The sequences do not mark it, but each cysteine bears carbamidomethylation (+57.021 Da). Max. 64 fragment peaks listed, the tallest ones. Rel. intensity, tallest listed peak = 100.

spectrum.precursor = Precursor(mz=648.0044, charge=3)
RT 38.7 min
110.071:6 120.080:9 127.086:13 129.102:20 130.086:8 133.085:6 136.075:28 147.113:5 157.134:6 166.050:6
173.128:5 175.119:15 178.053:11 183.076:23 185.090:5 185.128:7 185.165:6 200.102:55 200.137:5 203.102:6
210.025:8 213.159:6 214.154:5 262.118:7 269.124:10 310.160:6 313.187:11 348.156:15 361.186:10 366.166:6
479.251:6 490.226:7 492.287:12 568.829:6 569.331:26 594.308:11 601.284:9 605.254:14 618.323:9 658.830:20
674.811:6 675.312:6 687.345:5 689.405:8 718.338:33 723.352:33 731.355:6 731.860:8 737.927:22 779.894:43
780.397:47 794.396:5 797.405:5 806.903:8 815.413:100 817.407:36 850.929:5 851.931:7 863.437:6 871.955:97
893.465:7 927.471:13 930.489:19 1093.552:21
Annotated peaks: 175.119 is y1 | 594.308 is y10^2+ | 658.830 is y11^2+ | 723.352 is y12^2+ | 779.894 is y13^2+ | 815.413 is y14^2+ | 871.955 is y15^2+ | 200.102 is b2 | 313.187 is b3 | 806.903 is y14-NH3^2+ | 863.437 is y15-NH3^2+ | 927.471 is y16-NH3^2+ | 183.076 is b2-NH3 | 157.134 is internal IA-CO | 185.128 is internal IA | 780.397 is y13^2+ 13C
Proposed sequence: AQIALEEASQQLAERER
Posterior probability: 90%
PTMs: none
Molecular formula: C80H136N26O30
Share of listed intensity explained: 50%
Bonds covered: 7 of 16
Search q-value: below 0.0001
Taxon: Mus musculus
Measured neutral mass: 1940.991 Da

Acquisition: The sample analysed here came from Mus musculus. The proteins had been digested by trypsin. Tandem mass spectra were obtained on Orbitrap Eclipse by means of HCD fragmentation.